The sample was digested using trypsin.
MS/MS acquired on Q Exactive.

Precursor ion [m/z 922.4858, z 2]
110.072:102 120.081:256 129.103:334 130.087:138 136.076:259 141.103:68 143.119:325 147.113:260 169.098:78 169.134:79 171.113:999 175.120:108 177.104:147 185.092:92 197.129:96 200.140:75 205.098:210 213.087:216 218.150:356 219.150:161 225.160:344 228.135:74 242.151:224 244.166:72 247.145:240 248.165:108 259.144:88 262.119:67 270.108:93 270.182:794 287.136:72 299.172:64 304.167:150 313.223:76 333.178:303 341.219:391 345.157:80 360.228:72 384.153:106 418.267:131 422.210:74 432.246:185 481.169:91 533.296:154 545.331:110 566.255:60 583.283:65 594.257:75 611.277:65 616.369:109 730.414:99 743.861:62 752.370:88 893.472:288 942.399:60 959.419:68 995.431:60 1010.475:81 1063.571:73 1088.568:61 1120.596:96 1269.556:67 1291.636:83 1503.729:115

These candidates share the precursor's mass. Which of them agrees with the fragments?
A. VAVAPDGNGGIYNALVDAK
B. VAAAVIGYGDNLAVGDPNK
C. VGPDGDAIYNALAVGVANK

Best fit: A
The counts of b and y ions that match are 15 for A, 3 for B and 1 for C.

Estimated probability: 0.99
Identified fragments:
ion	m/z
b2	171.113
b3	270.182
b4	341.219
y2	218.150
y1-H2O	129.103
a2	143.119
y3	333.178
y8	893.472
y1	147.113
immonium Y	136.076
int AVA	242.151
int PD	213.087
y4	432.246
y1-NH3	130.087
y15	1503.729
y5	545.331
y6	616.369
int PDGN	384.153
y7	730.414
y11	1120.596
int PDG	270.108
int PD-CO	185.092
y15++	752.370
int AP	169.098
a4	313.223
y2-H2O	200.140
int GGI	228.135
y10	1063.571
int AP-CO	141.103
int NAL	299.172
y15-NH3++	743.861